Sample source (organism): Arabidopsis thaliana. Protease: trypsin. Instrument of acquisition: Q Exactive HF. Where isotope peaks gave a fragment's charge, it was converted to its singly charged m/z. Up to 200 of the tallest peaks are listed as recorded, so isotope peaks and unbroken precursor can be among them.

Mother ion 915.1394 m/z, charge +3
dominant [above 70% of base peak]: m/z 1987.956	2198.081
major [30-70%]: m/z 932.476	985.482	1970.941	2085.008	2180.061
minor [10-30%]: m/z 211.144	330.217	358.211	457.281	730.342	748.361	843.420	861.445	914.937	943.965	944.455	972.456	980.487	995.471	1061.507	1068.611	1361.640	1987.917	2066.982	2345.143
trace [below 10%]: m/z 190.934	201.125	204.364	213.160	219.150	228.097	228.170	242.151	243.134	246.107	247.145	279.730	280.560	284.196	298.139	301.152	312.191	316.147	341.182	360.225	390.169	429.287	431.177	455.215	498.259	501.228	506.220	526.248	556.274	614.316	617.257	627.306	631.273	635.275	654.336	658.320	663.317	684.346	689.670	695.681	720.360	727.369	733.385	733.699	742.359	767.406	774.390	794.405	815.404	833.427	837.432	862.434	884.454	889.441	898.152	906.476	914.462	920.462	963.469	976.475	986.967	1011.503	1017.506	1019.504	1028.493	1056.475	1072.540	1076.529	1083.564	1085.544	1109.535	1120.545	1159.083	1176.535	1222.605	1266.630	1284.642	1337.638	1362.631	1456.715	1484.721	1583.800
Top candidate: SGTIM[Oxidation]ELLAEDGKPVS[Formyl]VDTPLFVIAP
Probability: 45%
Alternatives: SGTIM[Oxidation]ELLAEDGKPVSVDT[Formyl]PLFVIAP (prob. 10%); anything else (prob. 45%)
The fragments leave the site open.
Measured neutral mass: 2742.396 Da
Explained peaks under the best match: 906.476 y17^2, 246.107 b3, 506.220 b5, 635.275 b6, 748.361 b7, 861.445 b8, 932.476 b9, 1061.507 b10, 1176.535 b11, 1361.640 b13, 943.965 b18^2, 1987.956 b19, 2085.008 b20, 2198.081 b21, 2345.143 b22, 1222.605 b23^2, 833.427 y16-NH3^2, 228.097 b3-H2O, 341.182 b4-H2O, 617.257 b6-H2O, 730.342 b7-H2O, 843.420 b8-H2O, 1970.941 b19-NH3, 985.482 b19-H2O^2, 2066.982 b20-H2O, 2180.061 b21-H2O, 720.360 a7, 211.144 PL internal, 213.160 VI internal, 219.150 FV-CO internal, 243.134 EL internal, 247.145 FV internal, 284.196 VIA internal, 298.139 VDT-H2O internal, 301.152 DGK internal, 312.191 TPL internal, 316.147 VDT internal, 358.211 PLF internal, 360.225 LFV internal, 390.169 IM[Oxidation]E internal, 431.177 S[Formyl]VDT internal, 457.281 PLFV internal, 526.248 PVS[Formyl]VD internal